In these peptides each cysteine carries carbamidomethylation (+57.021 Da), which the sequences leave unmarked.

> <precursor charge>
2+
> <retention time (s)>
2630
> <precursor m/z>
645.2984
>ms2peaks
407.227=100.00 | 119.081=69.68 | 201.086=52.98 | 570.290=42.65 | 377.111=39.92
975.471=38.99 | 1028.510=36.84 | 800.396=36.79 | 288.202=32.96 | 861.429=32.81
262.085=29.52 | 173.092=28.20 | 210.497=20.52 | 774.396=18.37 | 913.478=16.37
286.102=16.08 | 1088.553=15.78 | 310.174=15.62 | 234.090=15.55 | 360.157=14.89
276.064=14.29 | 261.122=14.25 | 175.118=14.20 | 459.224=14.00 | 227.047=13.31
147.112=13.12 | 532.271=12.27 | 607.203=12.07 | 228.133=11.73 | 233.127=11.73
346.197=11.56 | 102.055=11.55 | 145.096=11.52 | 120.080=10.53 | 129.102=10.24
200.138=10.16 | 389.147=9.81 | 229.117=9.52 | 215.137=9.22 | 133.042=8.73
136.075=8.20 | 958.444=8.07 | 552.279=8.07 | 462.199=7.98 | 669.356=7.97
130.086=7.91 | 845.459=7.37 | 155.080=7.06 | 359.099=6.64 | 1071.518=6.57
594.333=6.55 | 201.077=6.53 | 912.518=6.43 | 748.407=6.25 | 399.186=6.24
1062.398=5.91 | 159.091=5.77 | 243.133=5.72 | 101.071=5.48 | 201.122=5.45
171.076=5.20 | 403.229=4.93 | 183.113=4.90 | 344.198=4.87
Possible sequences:
1) TCDIMVYPYK (confidence 99%)
Chemical formula: C58H88N12O17S2
Bonds covered: 8 of 9
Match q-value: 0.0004
Observed mass: 1288.582 Da
Peak assignments:
- y1, 147.112
- y2, 310.174
- y3, 407.227
- y4, 570.290
- y5, 669.356
- y6, 800.396
- y7, 913.478
- y8, 1028.510
- b2, 262.085
- b3, 377.111
- y1-H2O, 129.102
- y1-NH3, 130.086
- y4-H2O, 552.279
- b3-H2O, 359.099
- a2, 234.090
- internal-IMV, 344.198
- internal-DIM, 360.157
- internal-CDI, 389.147
- internal-DIMV, 459.224
- C(cam) immonium, 133.042
- Y immonium, 136.075

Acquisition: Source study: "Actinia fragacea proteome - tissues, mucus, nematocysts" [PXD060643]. Sample source (organism): Actinia fragacea. Proteolytic enzyme: trypsin. Fragment spectra were generated by HCD and measured on Q Exactive HF.